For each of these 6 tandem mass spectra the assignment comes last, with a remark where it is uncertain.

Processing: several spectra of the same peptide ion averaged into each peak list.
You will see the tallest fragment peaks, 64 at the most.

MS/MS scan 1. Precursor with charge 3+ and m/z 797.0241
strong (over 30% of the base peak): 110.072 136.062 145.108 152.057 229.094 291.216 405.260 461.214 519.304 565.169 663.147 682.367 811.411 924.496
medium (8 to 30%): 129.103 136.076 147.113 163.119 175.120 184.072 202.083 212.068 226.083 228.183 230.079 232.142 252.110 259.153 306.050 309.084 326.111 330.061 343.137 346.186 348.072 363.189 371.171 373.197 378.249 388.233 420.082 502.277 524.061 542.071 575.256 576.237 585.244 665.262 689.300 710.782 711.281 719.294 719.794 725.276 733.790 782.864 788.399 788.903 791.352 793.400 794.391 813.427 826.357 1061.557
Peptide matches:
* [iTRAQ4plex]-SNDNNHNNNC[Carbamidomethyl]HIEYNNK[iTRAQ4plex] | almost certain
Ions assigned:
y1	291.216
imm. H	110.072
y5	811.411
y2	405.260
b3	461.214
y4	682.367
y6	924.496
y3	519.304
intact tag	145.108
int. NN	229.094
b5	689.300
y7	1061.557
y5-NH3	794.391
y5-H2O	793.400
prec-NH3³⁺	791.352
int. ND	230.079
b4	575.256
b2	346.186
b9-NH3²⁺	576.237
y2-NH3	388.233
int. NNN	343.137
imm. Y	136.076
b6	826.357
int. NH	252.110
b1	232.142
int. ND-CO	202.083
y3-NH3	502.277

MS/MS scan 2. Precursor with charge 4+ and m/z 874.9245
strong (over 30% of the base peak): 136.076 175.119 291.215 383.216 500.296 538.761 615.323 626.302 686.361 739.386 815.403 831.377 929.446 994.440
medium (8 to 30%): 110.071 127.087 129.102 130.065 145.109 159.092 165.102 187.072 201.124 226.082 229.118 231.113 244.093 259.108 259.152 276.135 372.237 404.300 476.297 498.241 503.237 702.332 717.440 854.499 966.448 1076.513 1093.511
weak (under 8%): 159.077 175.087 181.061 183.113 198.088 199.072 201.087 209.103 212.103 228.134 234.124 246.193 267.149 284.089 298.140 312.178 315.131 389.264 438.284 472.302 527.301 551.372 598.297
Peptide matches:
* [iTRAQ4plex]-NLQDAENFFQFQGDADDLK[iTRAQ4plex]AW[Oxidation]LQDAHR | almost certain
Ions assigned:
b4	615.323
b7	929.446
b6	815.403
b5	686.361
y3	383.216
b3	500.296
y1	175.119
y6	739.386
y5	626.302
b8	1076.513
y4	498.241
int. FQ	276.135
intact tag	145.109
imm. H	110.071
b2	372.237
b1	259.152
imm. W	159.092
int. QD	244.093
int. DL	229.118
int. DL-CO	201.124
int. DA	187.072
y2	312.178
int. AH	209.103
int. DA-CO	159.077
a3	472.302
int. AE	201.087
b4-NH3	598.297
int. QDA	315.131

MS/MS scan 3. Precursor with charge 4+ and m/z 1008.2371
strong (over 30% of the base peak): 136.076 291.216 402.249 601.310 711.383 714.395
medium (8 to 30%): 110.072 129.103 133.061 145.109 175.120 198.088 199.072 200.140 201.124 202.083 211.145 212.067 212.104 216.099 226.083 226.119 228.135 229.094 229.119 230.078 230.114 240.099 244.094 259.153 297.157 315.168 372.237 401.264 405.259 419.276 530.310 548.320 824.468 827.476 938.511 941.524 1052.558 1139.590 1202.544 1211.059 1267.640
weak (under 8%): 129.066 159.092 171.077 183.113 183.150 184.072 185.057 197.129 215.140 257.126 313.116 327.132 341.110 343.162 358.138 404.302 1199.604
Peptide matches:
* [iTRAQ4plex]-NINDIINEEQDNIHQEQNDITQQSNNIYEQK[iTRAQ4plex] | almost certain
Ions assigned:
y1	291.216
b4	601.310
y4	711.383
b5	714.395
imm. Y	136.076
y2-NH3	402.249
b6	827.476
y3	548.320
y2	419.276
int. QS	216.099
imm. H	110.072
b1	259.153
int. NE	244.094
intact tag	145.109
int. TQ	230.114
int. DI-CO	201.124
int. ND	230.078
y8	1139.590
int. NN	229.094
y3-H2O	530.310
int. IN-CO	200.140
int. IN	228.135
int. TQ-H2O	212.104
int. DI	229.119
int. QS-H2O	198.088
int. SN	202.083
y5	824.468
b2	372.237
y2-H2O	401.264
b19²⁺	1211.059
b19-NH3²⁺	1202.544
int. NE-H2O	226.083
b7	941.524
y9	1267.640
y7	1052.558
y6	938.511
int. IND	343.162
int. IT-H2O	197.129
int. SN-H2O	184.072
int. IT	215.140
int. QDN	358.138
b9	1199.604
int. QQ	257.126

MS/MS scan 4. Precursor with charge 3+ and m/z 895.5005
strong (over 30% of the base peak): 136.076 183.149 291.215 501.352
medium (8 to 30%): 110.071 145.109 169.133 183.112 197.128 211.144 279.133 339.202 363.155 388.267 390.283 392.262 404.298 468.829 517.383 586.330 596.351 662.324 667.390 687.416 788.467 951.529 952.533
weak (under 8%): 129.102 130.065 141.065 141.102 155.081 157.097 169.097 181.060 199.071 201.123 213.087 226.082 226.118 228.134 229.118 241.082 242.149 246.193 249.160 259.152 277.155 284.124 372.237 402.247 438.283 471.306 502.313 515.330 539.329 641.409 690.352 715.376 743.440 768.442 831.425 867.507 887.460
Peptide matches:
* [iTRAQ4plex]-NIVDEATYLNNELDK[iTRAQ4plex]FLLK[iTRAQ4plex] | almost certain
Ions assigned:
imm. Y	136.076
y1	291.215
y2	404.298
b4	586.330
intact tag	145.109
y5²⁺	468.829
y3	517.383
b3	471.306
b1	259.152
b2	372.237
b5	715.376
b7	887.460

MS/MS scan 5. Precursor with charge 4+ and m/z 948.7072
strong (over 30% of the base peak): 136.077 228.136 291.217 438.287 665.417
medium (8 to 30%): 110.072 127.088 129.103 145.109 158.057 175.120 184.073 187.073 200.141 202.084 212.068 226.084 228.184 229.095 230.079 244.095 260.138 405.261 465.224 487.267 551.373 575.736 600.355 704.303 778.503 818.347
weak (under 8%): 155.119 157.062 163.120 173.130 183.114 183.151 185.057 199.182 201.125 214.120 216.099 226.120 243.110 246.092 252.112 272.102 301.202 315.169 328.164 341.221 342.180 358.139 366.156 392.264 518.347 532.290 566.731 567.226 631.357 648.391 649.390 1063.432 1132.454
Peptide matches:
* [iTRAQ4plex]-NNTNDNMNSINSMNNVHNNVASNENLINIFK[iTRAQ4plex] | about even
Ions assigned:
y1	291.217
y2	438.287
y4	665.417
imm. H	110.072
intact tag	145.109
y3	551.373
y5	778.503
int. NNVH	465.224
int. NLI	341.221
y4-NH3	648.391
int. NEN	358.139
b9-NH3	1132.454
int. NNV	328.164
int. HNN	366.156
int. NSI	315.169

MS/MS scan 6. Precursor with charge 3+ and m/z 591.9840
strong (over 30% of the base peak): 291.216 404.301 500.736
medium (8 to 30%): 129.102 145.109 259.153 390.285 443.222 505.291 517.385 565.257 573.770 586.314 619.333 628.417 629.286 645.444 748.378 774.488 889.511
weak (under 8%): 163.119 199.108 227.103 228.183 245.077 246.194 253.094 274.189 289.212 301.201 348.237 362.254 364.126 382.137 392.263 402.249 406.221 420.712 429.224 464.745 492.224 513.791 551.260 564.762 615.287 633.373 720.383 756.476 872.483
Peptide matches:
* [iTRAQ4plex]-NFVNEHDEQLIK[iTRAQ4plex] | almost certain
Ions assigned:
y1	291.216
y2	404.301
b7²⁺	500.736
b5	748.378
y3	517.385
b9²⁺	629.286
b4	619.333
intact tag	145.109
b8²⁺	565.257
y4-NH3	628.417
b3	505.291
y6	889.511
b6²⁺	443.222
y5	774.488
prec-NH3³⁺	586.314
y4	645.444
b1	259.153
int. HD	253.094
b2	406.221
y7²⁺	513.791
b7-NH3²⁺	492.224
int. EHD-H2O	364.126
y5-H2O	756.476
a5	720.383
int. DE	245.077
y1-NH3	274.189
y6-NH3	872.483
int. EHD	382.137

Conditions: Sample source (organism): Plasmodium falciparum. Which fragmentation method? HCD.